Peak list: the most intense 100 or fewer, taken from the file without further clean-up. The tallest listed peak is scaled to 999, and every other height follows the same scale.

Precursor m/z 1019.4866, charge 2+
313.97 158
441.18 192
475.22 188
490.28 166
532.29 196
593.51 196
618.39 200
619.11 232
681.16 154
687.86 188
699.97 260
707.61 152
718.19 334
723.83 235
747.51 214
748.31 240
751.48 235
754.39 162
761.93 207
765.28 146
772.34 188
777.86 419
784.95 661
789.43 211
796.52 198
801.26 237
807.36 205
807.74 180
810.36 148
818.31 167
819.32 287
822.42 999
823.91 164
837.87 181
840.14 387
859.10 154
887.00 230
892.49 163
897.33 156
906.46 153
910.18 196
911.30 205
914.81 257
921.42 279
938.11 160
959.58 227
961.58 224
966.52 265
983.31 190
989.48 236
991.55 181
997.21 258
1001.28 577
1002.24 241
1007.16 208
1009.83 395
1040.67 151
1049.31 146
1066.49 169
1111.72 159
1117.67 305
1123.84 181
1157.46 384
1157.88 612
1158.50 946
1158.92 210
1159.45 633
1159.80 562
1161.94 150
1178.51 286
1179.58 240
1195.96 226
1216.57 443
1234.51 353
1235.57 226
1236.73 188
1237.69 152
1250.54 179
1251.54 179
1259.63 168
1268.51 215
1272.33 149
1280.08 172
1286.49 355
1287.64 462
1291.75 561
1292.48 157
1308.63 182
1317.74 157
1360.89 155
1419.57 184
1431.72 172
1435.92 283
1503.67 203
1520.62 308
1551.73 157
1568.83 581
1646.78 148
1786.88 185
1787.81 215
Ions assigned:
765.28 → y8
822.42 → y9
921.42 → y10
1178.51 → y12
1291.75 → y13
1419.57 → y14
1520.62 → y15
810.36 → y16^2
989.48 → b9
1216.57 → b11
1431.72 → b14
475.22 → y5-18
748.31 → y8-17
1503.67 → y15-17
1786.88 → b18-18
490.28 → a5
1179.58 → y12 13C
Matches:
* GM(ox)DVVTQIEQVGSANGTTSK (99%)
Elemental formula: C82H140N24O34S
Calculated monoisotopic mass: 2036.9684 Da
Share of listed intensity explained: 19%
Bond coverage: 10 of 19
Protein match: Peptidyl-prolyl cis-trans isomerase (AB1Y20_021409, A0AB34JLF8)
Order taken from the database: G1-V4, S13-A14, N15-K20

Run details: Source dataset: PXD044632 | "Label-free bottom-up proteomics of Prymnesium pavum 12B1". Sampled organism(s): Prymnesium parvum. Sample details: strain: 12B1; material: lyophilized cell pellet; extract: tryptic peptides (urea/SDS lysate). Digestion enzyme: trypsin. Note that the data were acquired on Orbitrap Fusion with CID fragmentation. The fragment scans are low resolution (about ±0.5 m/z).